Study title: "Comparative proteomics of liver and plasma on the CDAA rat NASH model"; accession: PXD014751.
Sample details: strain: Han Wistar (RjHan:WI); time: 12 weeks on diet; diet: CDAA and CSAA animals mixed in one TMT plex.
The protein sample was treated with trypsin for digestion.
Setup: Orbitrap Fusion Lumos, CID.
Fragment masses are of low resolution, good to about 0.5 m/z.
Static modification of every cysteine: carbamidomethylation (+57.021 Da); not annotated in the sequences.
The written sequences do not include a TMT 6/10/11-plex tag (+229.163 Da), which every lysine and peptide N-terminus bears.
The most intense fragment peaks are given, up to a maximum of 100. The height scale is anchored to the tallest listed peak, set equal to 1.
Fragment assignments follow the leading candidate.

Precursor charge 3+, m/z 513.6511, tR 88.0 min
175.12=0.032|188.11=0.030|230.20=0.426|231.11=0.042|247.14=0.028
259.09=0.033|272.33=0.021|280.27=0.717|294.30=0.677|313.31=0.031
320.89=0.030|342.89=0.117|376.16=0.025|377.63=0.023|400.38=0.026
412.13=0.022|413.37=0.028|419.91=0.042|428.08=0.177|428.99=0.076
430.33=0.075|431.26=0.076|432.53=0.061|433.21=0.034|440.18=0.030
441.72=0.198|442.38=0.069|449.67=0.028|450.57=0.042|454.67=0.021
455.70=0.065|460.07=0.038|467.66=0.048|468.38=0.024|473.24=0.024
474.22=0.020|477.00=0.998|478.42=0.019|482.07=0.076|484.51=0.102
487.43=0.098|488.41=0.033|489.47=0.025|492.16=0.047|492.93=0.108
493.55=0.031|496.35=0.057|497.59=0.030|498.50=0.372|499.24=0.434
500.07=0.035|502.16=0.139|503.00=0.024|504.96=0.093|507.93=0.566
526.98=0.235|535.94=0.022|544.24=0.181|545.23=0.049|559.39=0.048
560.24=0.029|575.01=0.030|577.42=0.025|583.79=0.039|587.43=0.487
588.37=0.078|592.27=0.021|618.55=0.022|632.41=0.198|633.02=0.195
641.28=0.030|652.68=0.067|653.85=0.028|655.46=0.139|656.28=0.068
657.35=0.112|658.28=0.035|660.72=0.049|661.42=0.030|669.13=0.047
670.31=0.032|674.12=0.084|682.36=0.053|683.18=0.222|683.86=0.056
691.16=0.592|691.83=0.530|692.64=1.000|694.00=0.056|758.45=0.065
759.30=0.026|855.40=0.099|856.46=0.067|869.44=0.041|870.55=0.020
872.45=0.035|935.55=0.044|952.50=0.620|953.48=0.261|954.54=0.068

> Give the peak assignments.
y1 +R 175.12, y4 +PNT 487.43, y5 +G 544.24, y6 +L 657.35, y7 +T 758.45, y8 +P 855.40, y8^2 428.08, y9 +P 952.50, y9^2 477.00, b1 +K 587.43, b1^2 294.30, b2^2 +P 342.89, b4^2 +PT 441.72, b5^2 +L 498.50, b6^2 +G 526.98, b8^2 +PN 632.41, b9^2 +T 683.18, b9-H2O^2 674.12, prec-H2O^3 507.93, y4 13C 488.41, y5 13C 545.23, b1 13C 588.37, y6 13C 658.28, y7 13C 759.30, y8 13C 856.46, y9 13C 953.48

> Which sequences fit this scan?
KPPTLGPNTR
Confidence in the match: 0.99

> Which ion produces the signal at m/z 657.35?
At m/z 657.35: y6, corresponding to the last 6 residues (LGPNTR), charge 1+.

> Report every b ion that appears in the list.
b1, b2, b4, b5, b6, b8 and b9.

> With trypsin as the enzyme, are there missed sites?
None present.

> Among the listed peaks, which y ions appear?
y1, y4, y5, y6, y7, y8 and y9.